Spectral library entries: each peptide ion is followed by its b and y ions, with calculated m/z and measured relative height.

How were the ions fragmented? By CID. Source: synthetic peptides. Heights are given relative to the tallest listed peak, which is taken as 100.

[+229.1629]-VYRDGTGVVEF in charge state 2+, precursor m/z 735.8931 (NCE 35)
329.24 / 4 [b1]
394.20 / 1 [y3]
461.25 / 1 [b6(2+)]
489.76 / 10 [b7(2+)]
492.30 / 2 [b2]
539.30 / 21 [b8(2+)]
571.78 / 3 [y10(2+)]
588.83 / 35 [b9(2+)]
648.40 / 2 [b3]
653.35 / 100 [b10(2+)]
708.36 / 3 [y7]
763.43 / 15 [b4]
820.45 / 1 [b5]
978.52 / 3 [b7]
979.48 / 3 [y9]
1077.59 / 11 [b8]
1142.55 / 8 [y10]
1176.66 / 8 [b9]
1305.70 / 2 [b10]

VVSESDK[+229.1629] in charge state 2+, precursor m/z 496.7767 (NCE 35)
199.14 / 23 [b2]
286.18 / 7 [b3]
376.28 / 21 [y1]
397.71 / 43 [y5(2+)]
415.22 / 18 [b4]
447.24 / 9 [y6(2+)]
491.30 / 14 [y2]
578.33 / 60 [y3]
617.28 / 8 [b6]
707.38 / 14 [y4]
794.41 / 100 [y5]

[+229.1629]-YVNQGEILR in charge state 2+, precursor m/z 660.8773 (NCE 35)
288.20 / 2 [y2]
393.23 / 34 [b1]
401.29 / 39 [y3]
464.76 / 6 [y8(2+)]
492.30 / 26 [b2]
530.33 / 2 [y4]
587.35 / 13 [y5]
606.34 / 19 [b3]
715.41 / 9 [y6]
734.40 / 19 [b4]
791.42 / 12 [b5]
829.45 / 40 [y7]
920.47 / 100 [b6]
928.52 / 60 [y8]
1033.55 / 51 [b7]
1146.64 / 40 [b8]

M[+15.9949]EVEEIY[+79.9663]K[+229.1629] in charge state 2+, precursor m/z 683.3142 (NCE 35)
277.09 / 17 [b2]
376.28 / 62 [y1]
431.22 / 4 [y4(2+)]
495.74 / 3 [y5(2+)]
505.20 / 23 [b4]
545.28 / 11 [y6(2+)]
609.80 / 2 [y7(2+)]
619.31 / 100 [y2]
634.24 / 71 [b5]
732.39 / 44 [y3]
747.32 / 25 [b6]
861.43 / 9 [y4]
990.35 / 48 [b7]
1089.54 / 18 [y6]

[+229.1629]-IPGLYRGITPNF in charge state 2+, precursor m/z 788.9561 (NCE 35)
343.25 / 28 [b1]
377.18 / 4 [y3]
465.29 / 2 [b6(2+)]
478.23 / 2 [y4]
550.34 / 1 [b8(2+)]
600.87 / 3 [b9(2+)]
610.41 / 2 [b4]
617.83 / 2 [y11(2+)]
706.42 / 14 [b11(2+)]
773.48 / 1 [b5]
929.58 / 1 [b6]
967.50 / 2 [y8]
1099.68 / 2 [b8]
1137.61 / 2 [y10]
1200.73 / 5 [b9]
1234.66 / 100 [y11]

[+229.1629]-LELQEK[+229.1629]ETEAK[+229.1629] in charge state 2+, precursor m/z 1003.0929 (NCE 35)
343.25 / 11 [b1]
376.28 / 33 [y1]
447.31 / 91 [y2]
472.30 / 62 [b2]
576.36 / 18 [y3]
582.36 / 33 [y6(2+)]
585.38 / 25 [b3]
600.37 / 4 [b6(2+)]
646.88 / 9 [y7(2+)]
664.89 / 11 [b7(2+)]
677.40 / 67 [y4]
710.91 / 13 [y8(2+)]
713.44 / 46 [b4]
715.42 / 10 [b8(2+)]
767.45 / 83 [y9(2+)]
779.94 / 29 [b9(2+)]
806.45 / 38 [y5]
815.46 / 33 [b10(2+)]
831.97 / 54 [y10(2+)]
842.48 / 68 [b5]
1163.70 / 61 [y6]
1199.74 / 43 [b6]
1292.75 / 32 [y7]
1328.78 / 68 [b7]
1420.80 / 28 [y8]
1429.83 / 17 [b8]
1533.89 / 46 [y9]
1558.87 / 100 [b9]
1629.91 / 49 [b10]
1662.93 / 27 [y10]

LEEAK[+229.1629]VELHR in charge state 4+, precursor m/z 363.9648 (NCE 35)
175.12 / 5 [y1]
213.13 / 6 [y3(2+)]
243.13 / 19 [b2]
277.66 / 2 [y4(2+)]
312.18 / 4 [y2]
327.19 / 6 [y5(2+)]
337.55 / 5 [y6(3+)]
372.18 / 1 [b3]
400.74 / 4 [b5(2+)]
404.24 / 100 [y8(3+)]
425.26 / 8 [y3]
426.91 / 2 [b9(3+)]
447.26 / 34 [y9(3+)]
450.27 / 3 [b6(2+)]
505.82 / 3 [y6(2+)]
514.79 / 4 [b7(2+)]
541.34 / 2 [y7(2+)]
554.30 / 8 [y4]
653.37 / 1 [y5]

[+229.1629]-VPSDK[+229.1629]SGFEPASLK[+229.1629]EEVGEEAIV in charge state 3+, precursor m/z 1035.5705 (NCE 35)
329.24 / 20 [b1]
628.35 / 35 [b4]
638.87 / 15 [b8(2+)]
703.39 / 80 [b9(2+)]
787.43 / 20 [b11(2+)]
887.49 / 5 [b13(2+)]
985.61 / 25 [b5]
988.52 / 10 [y16(2+)]
1066.12 / 10 [b14(2+)]
1130.64 / 15 [b15(2+)]
1195.16 / 15 [b16(2+)]
1239.18 / 65 [y19(2+)]
1244.70 / 25 [b17(2+)]
1273.21 / 25 [b18(2+)]
1331.73 / 15 [y10]
1337.73 / 10 [b19(2+)]
1388.74 / 100 [y22(2+)]
1402.25 / 5 [b20(2+)]
1405.77 / 10 [b9]
1437.77 / 20 [b21(2+)]
1531.84 / 5 [y12]
1699.93 / 15 [y14]